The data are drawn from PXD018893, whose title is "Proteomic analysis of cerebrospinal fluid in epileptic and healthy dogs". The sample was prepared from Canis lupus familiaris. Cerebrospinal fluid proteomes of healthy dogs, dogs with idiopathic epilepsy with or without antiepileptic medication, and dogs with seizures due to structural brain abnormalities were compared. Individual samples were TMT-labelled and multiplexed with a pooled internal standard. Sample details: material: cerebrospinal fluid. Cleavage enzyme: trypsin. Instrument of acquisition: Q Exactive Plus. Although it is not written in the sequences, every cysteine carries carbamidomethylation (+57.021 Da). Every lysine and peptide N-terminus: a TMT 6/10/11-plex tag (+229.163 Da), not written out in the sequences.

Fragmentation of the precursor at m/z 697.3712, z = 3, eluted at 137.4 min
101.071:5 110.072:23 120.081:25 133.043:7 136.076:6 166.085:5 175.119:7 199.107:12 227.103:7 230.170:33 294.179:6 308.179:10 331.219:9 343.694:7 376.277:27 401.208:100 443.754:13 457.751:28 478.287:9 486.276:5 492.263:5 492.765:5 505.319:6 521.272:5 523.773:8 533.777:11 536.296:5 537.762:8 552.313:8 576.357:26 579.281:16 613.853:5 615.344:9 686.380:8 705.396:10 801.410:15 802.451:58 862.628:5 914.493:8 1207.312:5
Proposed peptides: {"TFHADLCTLPEAEK": "firm"}
Modified residues: only the fixed ones
Monoisotopic mass: 2089.0920 Da
Error: -0.1 ppm
Share of listed intensity explained: 81%
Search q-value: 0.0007
Protein: Albumin (ALB, P49822)
Position in protein: 532-545
Species: Canis lupus
Peptide ends: one end was not made by the enzyme
Residues whose order the peaks leave open: T8-L9
Annotation: 110.072 -> imm. H; 120.081 -> imm. F; 133.043 -> imm. C(cam); 199.107 -> internal-PE-CO; 227.103 -> internal-PE; 230.170 -> intact tag; 308.179 -> b3^2+; 331.219 -> b1; 343.694 -> b4^2+; 376.277 -> y1; 401.208 -> b5^2+; 457.751 -> b6^2+; 478.287 -> b2; 505.319 -> y2; 537.762 -> b7^2+; 576.357 -> y3; 579.281 -> b8-H2O^2+; 615.344 -> b3; 686.380 -> b4; 705.396 -> y4; 801.410 -> b5; 802.451 -> y5; 914.493 -> b6